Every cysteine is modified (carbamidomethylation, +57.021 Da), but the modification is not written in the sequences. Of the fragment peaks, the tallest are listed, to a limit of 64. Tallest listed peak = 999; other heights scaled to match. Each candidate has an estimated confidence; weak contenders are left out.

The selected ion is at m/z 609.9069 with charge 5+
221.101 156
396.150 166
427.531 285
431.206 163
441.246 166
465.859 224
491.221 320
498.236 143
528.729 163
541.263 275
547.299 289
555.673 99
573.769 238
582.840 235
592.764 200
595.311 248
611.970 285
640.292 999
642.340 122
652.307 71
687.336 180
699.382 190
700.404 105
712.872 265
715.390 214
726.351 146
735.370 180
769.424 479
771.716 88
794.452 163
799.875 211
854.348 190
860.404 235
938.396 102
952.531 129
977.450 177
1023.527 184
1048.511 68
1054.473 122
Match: EEHIPILIHVNELTQPQGHSTSGSHER (confidence 60%)
Precursor neutral mass: 3044.498 Da
Matched peaks:
640.292: y_12^2+
769.424: b_13^2+
491.221: b_4-H2O
541.263: y_15^3+
712.872: b_12^2+
396.150: b_3
1054.473: y_10

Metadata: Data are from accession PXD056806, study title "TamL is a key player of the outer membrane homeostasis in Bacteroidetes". Sample species: Flavobacterium johnsoniae. Experimental condition: medium: CYE medium. The protease here was trypsin. The spectra were recorded on timsTOF Pro.